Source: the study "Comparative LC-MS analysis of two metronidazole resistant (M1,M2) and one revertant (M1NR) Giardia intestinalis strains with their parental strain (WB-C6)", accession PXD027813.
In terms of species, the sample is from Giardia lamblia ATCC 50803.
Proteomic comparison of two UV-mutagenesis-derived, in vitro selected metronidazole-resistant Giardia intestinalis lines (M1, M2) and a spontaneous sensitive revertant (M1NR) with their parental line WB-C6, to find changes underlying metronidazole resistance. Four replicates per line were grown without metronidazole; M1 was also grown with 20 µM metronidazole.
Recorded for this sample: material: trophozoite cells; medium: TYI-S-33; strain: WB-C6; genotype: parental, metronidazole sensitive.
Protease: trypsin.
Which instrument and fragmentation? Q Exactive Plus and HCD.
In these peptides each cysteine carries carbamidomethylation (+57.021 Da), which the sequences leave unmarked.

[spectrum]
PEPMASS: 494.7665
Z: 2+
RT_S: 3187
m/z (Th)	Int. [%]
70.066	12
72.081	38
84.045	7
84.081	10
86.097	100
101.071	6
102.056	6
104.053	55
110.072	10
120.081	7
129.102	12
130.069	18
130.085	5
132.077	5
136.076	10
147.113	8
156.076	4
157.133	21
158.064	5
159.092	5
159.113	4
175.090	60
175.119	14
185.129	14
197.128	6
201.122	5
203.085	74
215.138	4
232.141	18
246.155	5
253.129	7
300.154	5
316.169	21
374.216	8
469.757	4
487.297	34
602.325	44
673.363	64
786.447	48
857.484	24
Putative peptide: MALADLQAR
Estimated probability: 0.99
Modified residues: none | Molecular formula: C41H73N13O13S | Error: +1.3 ppm | Intensity explained: 75% | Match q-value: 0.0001 | Protein: Coiled-coil protein (GL50803_009515, A8BNH0) | Residues: 822-830 | Taxon: Giardia intestinalis | Order not fixed by the main ion series: none
Labelled peaks: 84.045 is imm(Q-NH3); 86.097 is imm(L/I); 101.071 is imm(Q); 104.053 is imm(M); 157.133 is internal AL-CO; 175.090 is a2; 175.119 is y1; 185.129 is internal AL; 203.085 is b2; 246.155 is y2; 300.154 is internal LAD; 316.169 is b3; 374.216 is y3; 487.297 is y4; 602.325 is y5; 673.363 is y6; 786.447 is y7; 857.484 is y8